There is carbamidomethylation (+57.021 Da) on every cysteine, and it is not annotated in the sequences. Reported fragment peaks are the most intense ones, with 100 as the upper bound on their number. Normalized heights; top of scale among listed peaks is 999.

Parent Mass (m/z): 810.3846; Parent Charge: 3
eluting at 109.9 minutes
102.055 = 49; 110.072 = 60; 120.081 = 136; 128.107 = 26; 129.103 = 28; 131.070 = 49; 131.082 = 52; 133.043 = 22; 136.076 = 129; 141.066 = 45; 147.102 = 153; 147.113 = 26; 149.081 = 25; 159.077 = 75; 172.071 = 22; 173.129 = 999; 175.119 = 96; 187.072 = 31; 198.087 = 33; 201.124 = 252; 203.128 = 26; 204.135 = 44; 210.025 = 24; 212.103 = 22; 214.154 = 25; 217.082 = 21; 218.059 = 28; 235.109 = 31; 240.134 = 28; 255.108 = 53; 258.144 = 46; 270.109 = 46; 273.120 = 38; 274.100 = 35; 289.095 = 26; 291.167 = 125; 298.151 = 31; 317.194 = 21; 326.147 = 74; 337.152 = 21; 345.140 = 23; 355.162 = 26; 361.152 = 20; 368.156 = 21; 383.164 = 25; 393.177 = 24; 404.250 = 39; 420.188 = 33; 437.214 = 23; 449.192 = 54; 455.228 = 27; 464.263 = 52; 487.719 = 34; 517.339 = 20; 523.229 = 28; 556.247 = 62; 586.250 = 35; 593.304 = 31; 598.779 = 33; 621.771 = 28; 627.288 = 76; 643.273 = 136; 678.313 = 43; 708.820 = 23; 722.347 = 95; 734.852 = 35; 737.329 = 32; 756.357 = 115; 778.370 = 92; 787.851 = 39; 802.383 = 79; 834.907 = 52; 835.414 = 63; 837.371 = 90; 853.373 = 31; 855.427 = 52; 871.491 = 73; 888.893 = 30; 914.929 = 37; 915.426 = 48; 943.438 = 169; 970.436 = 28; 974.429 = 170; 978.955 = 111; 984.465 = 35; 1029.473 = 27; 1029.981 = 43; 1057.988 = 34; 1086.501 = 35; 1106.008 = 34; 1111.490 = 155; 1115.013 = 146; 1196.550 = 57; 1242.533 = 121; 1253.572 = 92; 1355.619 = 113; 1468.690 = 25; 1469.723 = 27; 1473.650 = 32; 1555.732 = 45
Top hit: SLGGGTAGCLSILMHHDEEFAAR
Probability: 0.99
PTMs: only the fixed ones
Calculated mass: 2428.1264 Da
Matched intensity: 63%
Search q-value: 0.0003
From protein: Fungal lipase-type domain-containing protein (CHLRE_09g390615v5, A0A2K3DE56)
Neutral mass: 2428.132 Da
Order not fixed by the main ion series: S1-L2
Fragment annotation:
102.055  immonium E
110.072  immonium H
120.081  immonium F
131.082  GT-CO internal
133.043  immonium C(cam)
141.066  GT-H2O internal
159.077  GT internal
172.071  GGG internal
173.129  a2+
175.119  y1+
201.124  b2+
218.059  GC internal
240.134  b3-H2O+
258.144  b3+
273.120  GGGT internal
289.095  AGC internal
317.194  y3+
361.152  CLS internal
455.228  b6-H2O+
464.263  y4+
487.719  y8++
556.247  y9++
593.304  y5+
621.771  y10++
678.313  y11++
722.347  y6+
734.852  y12++
778.370  y13++
834.907  y14++
835.414  y14++ isotope
837.371  y7+
914.929  y15++
915.426  y15++ isotope
943.438  y16++
970.436  y17-NH3++
974.429  y8+
978.955  y17++
1029.473  y18++
1029.981  y18++ isotope
1057.988  y19++
1086.501  y20++
1106.008  y21-H2O++
1111.490  y9+
1115.013  y21++
1242.533  y10+
1355.619  y11+
1468.690  y12+
1555.732  y13+

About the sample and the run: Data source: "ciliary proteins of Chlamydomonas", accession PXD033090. The sample comes from Chlamydomonas reinhardtii. Sample details: strain: 21gr (CC-1690, mt+); genotype: wild type; material: cilia. Protease for the digest: trypsin. Instrument: Q Exactive HF (fragmentation by HCD).